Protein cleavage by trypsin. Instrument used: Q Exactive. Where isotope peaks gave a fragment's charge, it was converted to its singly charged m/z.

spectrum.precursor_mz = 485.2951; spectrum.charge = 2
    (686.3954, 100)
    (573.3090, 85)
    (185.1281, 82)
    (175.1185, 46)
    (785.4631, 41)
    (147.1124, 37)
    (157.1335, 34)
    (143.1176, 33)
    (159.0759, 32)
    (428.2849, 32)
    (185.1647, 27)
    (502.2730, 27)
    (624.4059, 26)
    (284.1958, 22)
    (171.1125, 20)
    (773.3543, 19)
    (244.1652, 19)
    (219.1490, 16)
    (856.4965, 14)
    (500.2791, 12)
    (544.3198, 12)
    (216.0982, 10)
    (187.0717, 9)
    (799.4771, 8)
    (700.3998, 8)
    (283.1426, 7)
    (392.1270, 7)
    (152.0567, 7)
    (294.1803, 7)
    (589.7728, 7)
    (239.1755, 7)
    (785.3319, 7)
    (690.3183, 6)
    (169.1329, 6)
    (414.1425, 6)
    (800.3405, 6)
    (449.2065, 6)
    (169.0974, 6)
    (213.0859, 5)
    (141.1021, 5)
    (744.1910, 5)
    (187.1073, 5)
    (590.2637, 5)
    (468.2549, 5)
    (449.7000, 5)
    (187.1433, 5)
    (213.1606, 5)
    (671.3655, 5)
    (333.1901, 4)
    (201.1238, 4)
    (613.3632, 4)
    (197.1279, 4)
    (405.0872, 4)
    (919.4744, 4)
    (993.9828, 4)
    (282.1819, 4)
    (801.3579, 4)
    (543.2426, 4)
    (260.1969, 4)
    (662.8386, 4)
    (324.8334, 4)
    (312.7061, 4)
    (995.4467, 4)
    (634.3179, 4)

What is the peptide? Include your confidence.
LAVLAQQAR
Probability correct: 0.99

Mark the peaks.
y1+ 175.1185; y4+ 502.2730; y5+ 573.3090; y6+ 686.3954; y7+ 785.4631; y8+ 856.4965; b2+ 185.1281; b3+ 284.1958; a2+ 157.1335; internal-AV-CO 143.1176; internal-AV 171.1125; internal-VL-CO 185.1647; internal-VL 213.1606

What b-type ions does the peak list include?
b2 and b3.

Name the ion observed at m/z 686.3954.
You are looking at y6+ at m/z 686.3954, which corresponds to the last 6 residues (LAQQAR), charge 1+.

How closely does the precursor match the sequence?
Compared with the calculated m/z (485.2956), the error amounts to -1.1 ppm.